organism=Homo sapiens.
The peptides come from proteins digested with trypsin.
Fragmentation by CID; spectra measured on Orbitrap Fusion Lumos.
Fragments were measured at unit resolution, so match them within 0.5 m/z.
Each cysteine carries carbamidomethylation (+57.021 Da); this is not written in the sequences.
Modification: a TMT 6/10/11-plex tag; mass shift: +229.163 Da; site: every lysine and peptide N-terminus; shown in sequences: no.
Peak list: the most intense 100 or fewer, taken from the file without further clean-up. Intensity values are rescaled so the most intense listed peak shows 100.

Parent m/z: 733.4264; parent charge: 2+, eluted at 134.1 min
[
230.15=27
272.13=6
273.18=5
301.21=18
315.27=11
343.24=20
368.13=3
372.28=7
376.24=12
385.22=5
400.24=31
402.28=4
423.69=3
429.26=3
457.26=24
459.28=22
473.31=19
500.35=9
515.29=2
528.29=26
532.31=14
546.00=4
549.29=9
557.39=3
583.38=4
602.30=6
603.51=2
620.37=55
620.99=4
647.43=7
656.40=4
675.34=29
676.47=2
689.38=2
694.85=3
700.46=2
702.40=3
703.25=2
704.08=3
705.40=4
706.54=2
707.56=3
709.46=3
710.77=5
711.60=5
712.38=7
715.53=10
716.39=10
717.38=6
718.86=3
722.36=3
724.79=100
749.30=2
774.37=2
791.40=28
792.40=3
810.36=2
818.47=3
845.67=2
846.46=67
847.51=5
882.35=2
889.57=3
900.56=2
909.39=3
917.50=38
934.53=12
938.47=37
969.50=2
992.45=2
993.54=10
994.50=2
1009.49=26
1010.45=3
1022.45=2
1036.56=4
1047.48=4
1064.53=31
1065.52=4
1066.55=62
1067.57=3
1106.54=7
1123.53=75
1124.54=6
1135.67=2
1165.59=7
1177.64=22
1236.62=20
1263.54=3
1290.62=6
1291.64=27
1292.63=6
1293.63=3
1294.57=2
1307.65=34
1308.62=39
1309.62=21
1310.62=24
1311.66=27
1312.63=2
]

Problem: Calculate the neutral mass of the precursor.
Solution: The neutral mass is 1464.838 Da, from (m/z − 1.00728) × 2.

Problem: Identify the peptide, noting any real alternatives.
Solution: AVPSFDFPK [confident]

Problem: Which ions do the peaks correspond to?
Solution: b1 (301.21) | a2 (372.28) | y1 (376.24) | b2 (400.24) | y2 (473.31) | y3 (620.37) | p-H2O++ (724.79) | b6 (846.46) | b6 isotope (847.51) | y5 (882.35) | y6 (969.50) | b7 (993.54) | b7 isotope (994.50) | y7 (1066.55) | y7 isotope (1067.57) | y8 (1165.59)

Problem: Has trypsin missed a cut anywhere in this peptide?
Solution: Zero.

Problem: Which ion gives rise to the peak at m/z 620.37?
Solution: The signal at m/z 620.37 is annotated y3: the last 3 residues (FPK), charge 1+.

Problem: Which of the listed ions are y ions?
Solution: y1, y2, y3, y5, y6, y7 and y8.